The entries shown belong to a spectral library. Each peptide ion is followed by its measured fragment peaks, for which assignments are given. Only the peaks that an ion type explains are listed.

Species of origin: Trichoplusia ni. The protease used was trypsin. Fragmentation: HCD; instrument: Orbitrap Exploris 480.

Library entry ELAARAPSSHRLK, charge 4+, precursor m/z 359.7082
129.10 202 [y1-18]
130.09 73 [y1-17]
147.11 89 [y1]
215.14 117 [a2]
225.12 72 [b2-18]
228.15 46 [int(AR)]
277.18 121 [y4^2+]
299.18 182 [int(AAR)]
320.70 79 [y5^2+]
351.21 56 [y9^3+]
364.21 43 [y6^2+]
370.22 183 [int(AARA)]
374.89 382 [y10^3+]
398.57 1000 [y11^3+]
412.74 104 [y7^2+]
416.30 121 [y3]
436.26 32 [y12^3+]
448.26 35 [y8^2+]
517.80 42 [y9-17^2+]
523.30 75 [b5-18]
526.31 49 [y9^2+]
553.31 45 [y10-17^2+]
553.36 170 [y4]
561.83 142 [y10^2+]
597.35 154 [y11^2+]
622.38 39 [y5-18]
640.39 169 [y5]
727.42 160 [y6]
Est. probability: 0.99

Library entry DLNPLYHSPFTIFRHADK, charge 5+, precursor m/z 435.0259
120.08 208 [immonium F]
129.10 119 [y1-18]
130.09 119 [y1-17]
136.08 75 [immonium Y]
147.11 118 [y1]
183.15 95 [int(PL-28)]
201.12 1000 [a2]
211.11 33 [b2-18]
211.14 38 [int(PL)]
217.13 55 [int(PF-28)]
225.10 65 [int(HS)]
229.12 137 [b2]
245.13 33 [int(PF)]
262.14 74 [y2]
273.13 37 [int(YH-28)]
301.13 120 [int(YH)]
333.18 47 [y3]
343.16 50 [b3]
387.21 123 [y6^2+]
388.16 41 [int(YHS)]
411.22 95 [y10^3+]
443.75 110 [y7^2+]
470.23 34 [y4]
485.92 77 [y12^3+]
494.27 196 [y8^2+]
511.27 33 [int(PLYH)]
540.27 56 [y13^3+]
558.80 31 [y9-18^2+]
567.81 97 [y9^2+]
607.33 51 [y10-18^2+]
616.33 213 [y10^2+]
650.84 38 [y11-18^2+]
651.34 44 [y11-18^2+ M+1]
659.85 103 [y11^2+]
719.37 40 [y12-18^2+]
728.38 34 [y12^2+]
773.41 117 [y6]
886.49 31 [y7]
987.53 58 [y8]
1231.66 36 [y10]
Est. probability: 0.99